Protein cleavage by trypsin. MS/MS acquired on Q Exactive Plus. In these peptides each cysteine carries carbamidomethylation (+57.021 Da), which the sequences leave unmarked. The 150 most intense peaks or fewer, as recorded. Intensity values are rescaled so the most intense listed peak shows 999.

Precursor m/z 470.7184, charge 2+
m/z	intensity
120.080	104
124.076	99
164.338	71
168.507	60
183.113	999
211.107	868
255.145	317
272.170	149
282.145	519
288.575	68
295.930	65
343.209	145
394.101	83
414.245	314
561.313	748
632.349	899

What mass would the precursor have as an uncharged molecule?
939.422 Da, the result of (m/z minus 1.00728) times 2.

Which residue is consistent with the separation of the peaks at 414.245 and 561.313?
A residue mass of 147.068, that of phenylalanine (F), matches the observed gap of 147.068.

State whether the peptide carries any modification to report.
Yes, acetylation on the N-terminus and phosphorylation on S1.

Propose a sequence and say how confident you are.
[+42.0106]-S[+79.9663]VAFAAPR [0.99]

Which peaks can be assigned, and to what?
120.08 F immonium, 211.11 b2-H3PO4, 255.15 y2-NH3, 272.17 y2, 282.15 b3-H3PO4, 343.21 y3, 414.25 y4, 561.31 y5, 632.35 y6